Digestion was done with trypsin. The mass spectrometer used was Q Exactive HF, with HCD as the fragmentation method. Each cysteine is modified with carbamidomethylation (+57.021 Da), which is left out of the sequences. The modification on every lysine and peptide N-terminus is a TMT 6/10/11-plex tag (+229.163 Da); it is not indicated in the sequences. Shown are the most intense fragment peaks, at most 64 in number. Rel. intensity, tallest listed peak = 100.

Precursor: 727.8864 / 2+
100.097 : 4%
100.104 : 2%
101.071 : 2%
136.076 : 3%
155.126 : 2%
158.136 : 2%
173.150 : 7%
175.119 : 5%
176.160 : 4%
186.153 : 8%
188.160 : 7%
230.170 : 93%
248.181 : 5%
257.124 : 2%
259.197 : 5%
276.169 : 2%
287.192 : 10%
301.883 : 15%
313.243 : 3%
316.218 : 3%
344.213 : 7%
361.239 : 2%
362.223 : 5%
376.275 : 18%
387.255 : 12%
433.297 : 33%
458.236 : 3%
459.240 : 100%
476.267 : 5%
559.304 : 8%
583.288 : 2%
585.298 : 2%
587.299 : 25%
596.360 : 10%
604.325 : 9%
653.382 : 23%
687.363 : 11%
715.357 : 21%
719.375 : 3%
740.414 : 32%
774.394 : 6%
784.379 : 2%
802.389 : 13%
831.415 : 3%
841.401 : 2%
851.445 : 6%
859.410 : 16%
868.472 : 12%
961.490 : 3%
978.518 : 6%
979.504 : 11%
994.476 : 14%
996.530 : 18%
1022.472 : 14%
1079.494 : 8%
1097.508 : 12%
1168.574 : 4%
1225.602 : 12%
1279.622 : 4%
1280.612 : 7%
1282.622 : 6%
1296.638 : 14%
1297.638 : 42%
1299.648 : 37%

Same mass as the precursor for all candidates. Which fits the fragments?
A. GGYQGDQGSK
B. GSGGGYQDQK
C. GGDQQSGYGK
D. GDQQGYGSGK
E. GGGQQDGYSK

C.

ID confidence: confident, 99%
Matched peaks: 376.275: y1, 433.297: y2, 596.360: y3, 653.382: y4, 740.414: y5, 868.472: y6, 996.530: y7, 1168.574: y9, 287.192: b1, 344.213: b2, 459.240: b3, 587.299: b4, 715.357: b5, 802.389: b6, 859.410: b7, 1022.472: b8, 1079.494: b9, 851.445: y6-NH3, 978.518: y7-H2O, 979.504: y7-NH3, 784.379: b6-H2O, 841.401: b7-H2O, 259.197: a1, 316.218: a2, 559.304: a4, 687.363: a5, 774.394: a6, 831.415: a7, 994.476: a8, 719.375: precursor-NH3²⁺, 257.124: internal-QQ, 101.071: Imm-Q, 136.076: Imm-Y, 230.170: tag ion